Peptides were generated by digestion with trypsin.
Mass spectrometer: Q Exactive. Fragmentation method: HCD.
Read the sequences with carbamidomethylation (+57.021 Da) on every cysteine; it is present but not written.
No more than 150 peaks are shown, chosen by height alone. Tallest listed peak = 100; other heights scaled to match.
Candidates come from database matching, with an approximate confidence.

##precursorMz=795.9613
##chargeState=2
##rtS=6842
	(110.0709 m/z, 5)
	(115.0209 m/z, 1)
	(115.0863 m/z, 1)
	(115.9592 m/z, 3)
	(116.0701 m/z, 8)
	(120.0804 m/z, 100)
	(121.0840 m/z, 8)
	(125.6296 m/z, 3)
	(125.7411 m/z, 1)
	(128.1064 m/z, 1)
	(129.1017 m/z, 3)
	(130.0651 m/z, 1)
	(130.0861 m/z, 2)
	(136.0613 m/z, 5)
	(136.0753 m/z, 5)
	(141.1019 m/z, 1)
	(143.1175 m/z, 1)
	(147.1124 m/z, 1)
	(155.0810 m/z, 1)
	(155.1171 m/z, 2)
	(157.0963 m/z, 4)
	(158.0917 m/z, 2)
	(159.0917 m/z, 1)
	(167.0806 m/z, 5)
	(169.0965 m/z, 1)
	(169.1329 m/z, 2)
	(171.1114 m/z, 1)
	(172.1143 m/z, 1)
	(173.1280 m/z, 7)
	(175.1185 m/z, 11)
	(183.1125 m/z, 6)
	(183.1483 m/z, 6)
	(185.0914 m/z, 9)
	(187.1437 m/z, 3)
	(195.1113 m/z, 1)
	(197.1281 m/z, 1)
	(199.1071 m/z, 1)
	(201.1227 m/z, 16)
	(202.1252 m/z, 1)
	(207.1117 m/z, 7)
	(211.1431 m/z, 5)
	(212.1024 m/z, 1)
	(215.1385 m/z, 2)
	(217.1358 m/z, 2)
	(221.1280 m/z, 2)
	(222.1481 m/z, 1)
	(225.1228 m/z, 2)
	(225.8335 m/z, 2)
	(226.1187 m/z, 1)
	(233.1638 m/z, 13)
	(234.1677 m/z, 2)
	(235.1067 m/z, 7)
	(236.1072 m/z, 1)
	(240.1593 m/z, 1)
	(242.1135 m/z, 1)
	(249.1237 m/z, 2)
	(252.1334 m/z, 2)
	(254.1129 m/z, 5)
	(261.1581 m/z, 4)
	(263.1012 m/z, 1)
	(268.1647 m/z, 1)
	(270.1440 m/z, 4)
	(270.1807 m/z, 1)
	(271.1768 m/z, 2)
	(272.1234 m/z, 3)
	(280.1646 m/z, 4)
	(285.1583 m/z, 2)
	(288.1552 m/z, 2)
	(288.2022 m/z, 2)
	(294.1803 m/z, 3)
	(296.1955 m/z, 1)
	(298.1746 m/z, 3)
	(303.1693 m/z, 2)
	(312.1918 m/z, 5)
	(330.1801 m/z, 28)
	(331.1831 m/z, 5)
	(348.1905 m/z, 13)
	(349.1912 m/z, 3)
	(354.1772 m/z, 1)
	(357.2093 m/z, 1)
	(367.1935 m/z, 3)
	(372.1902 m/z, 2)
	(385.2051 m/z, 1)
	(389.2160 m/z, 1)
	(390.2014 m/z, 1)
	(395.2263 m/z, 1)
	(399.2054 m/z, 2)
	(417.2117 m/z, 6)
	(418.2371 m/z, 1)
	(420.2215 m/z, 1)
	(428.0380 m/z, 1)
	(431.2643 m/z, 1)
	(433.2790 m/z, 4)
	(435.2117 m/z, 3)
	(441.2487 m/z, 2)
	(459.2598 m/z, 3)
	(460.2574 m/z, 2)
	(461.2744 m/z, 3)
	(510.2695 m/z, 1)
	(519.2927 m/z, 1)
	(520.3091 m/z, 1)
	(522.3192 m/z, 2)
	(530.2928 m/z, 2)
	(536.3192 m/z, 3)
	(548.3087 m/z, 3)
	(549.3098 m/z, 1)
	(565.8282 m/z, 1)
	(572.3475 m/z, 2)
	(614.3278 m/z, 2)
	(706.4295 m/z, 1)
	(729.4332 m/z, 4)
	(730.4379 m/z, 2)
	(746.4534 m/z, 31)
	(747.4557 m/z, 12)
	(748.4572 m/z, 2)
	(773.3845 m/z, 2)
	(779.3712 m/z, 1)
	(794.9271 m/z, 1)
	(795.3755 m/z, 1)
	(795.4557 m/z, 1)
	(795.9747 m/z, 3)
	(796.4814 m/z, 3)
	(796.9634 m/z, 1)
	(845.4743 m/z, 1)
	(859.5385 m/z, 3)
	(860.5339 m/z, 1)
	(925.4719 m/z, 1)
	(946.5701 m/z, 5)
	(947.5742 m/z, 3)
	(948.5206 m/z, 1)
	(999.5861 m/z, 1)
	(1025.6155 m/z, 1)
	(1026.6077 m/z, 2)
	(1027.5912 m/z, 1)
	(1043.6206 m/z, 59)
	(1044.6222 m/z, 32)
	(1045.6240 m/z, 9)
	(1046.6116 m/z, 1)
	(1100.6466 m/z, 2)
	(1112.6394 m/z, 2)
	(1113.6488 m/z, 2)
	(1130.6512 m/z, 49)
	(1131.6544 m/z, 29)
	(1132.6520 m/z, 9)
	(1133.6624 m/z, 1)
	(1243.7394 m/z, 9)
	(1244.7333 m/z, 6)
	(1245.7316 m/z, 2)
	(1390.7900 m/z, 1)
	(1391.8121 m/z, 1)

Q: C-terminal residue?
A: Arginine, written R.

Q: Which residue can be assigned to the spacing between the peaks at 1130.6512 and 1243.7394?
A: It works out to 113.0882, which fits leucine or isoleucine (L/I) (residue mass 113.0841).

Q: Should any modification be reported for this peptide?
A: Nope.

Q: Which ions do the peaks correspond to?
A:
  120.0804 F immonium
  1043.6206 y9
  1130.6512 y10
  1044.6222 y9 iso1
  746.4534 y6
  1131.6544 y10 iso1
  330.1801 b3-18
  201.1227 b2
  348.1905 b3
  233.1638 internal FI-28
  747.4557 y6 iso1
  175.1185 y1
  1045.6240 y9 iso2
  1243.7394 y11
  185.0914 internal SP
  1132.6520 y10 iso2
  121.0840 F immonium iso1
  173.1280 a2
  235.1067 internal SF
  207.1117 internal SF-28
  183.1483 internal IP-28
  1244.7333 y11 iso1
  183.1125 b2-18
  254.1129 internal SPS-18
  211.1431 internal IP
  331.1831 b3-18 iso1
  946.5701 y8
  167.0806 internal SP-18
  312.1918 internal PIT
  433.2790 a4
  729.4332 y6-17
  261.1581 internal FI
  280.1646 internal ISP-18
  157.0963 internal SP-28
  294.1803 internal PIT-18
  272.1234 internal SPS
  298.1746 internal ISP
  947.5742 y8 iso1
  349.1912 b3 iso1
  461.2744 b4
  548.3087 b5
  459.2598 internal PITF
  536.3192 y4
  859.5385 y7
  187.1437 internal IT-28
  249.1237 internal TF
  271.1768 y2-17
  530.2928 b5-18
  1112.6394 y10-18
  1245.7316 y11 iso2
  158.0917 y1-17
  748.4572 y6 iso2
  288.2022 y2
  215.1385 internal IT
  234.1677 internal FI-28 iso1
  730.4379 y6-17 iso1
  522.3192 y9^2
  221.1280 internal TF-28
  1113.6488 y10-18 iso1
  1025.6155 y9-18
  519.2927 y4-17
  520.3091 a5
  202.1252 b2 iso1
  395.2263 internal PSIP
  197.1281 internal IT-18
  1133.6624 y10 iso3
  385.2051 internal ISPS
  236.1072 internal SF iso1
  565.8282 y10^2
  549.3098 b5 iso1
  845.4743 b8

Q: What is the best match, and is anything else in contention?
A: {"LSFISPSIPITFLR": "99%"}